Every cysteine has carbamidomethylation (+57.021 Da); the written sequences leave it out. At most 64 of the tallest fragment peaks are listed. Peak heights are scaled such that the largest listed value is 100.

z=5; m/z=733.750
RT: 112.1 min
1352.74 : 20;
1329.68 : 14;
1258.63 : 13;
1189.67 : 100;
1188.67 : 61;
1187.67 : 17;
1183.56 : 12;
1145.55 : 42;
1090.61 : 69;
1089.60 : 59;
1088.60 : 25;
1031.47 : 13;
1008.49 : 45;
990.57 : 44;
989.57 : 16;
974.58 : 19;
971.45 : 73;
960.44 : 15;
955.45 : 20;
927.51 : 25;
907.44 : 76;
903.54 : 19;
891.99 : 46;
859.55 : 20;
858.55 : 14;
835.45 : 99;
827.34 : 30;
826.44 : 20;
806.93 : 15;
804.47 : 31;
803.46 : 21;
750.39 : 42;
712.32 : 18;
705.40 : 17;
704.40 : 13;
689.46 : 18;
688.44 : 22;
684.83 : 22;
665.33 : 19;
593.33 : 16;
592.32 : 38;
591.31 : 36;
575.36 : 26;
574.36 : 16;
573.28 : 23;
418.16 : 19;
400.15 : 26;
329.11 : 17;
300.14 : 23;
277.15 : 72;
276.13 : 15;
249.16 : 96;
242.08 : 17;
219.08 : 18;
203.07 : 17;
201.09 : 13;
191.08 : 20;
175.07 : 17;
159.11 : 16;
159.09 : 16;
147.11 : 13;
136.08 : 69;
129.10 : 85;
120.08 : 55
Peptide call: MSVVAPVR(cit)EEYADFKPFEQAWEVKDTYEGSR
Match confidence: outside chance
Close rivals: MSVVAPVREEYADFKPFEQAWEVKDTYEGSR picked at isotope +1, outside chance
A deamidated peptide is hard to tell from a heavier isotope of the unmodified one.
Measured neutral mass: 3663.714 Da
Assigned peaks, taking the likeliest candidate: 120.08 is imm(F), 136.08 is imm(Y), 159.09 is imm(W), 191.08 is a(2)+, 219.08 is b(2)+, 300.14 is b(3)-H2O+, 712.32 is y(6)+, 827.34 is y(7)+, 955.45 is y(8)+, 971.45 is y(16)++, 1183.56 is y(10)+

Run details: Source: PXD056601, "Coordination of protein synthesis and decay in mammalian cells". The material is from Mus musculus. The sample was digested using trypsin. MS instrument: Orbitrap Exploris 480 | fragmentation: HCD.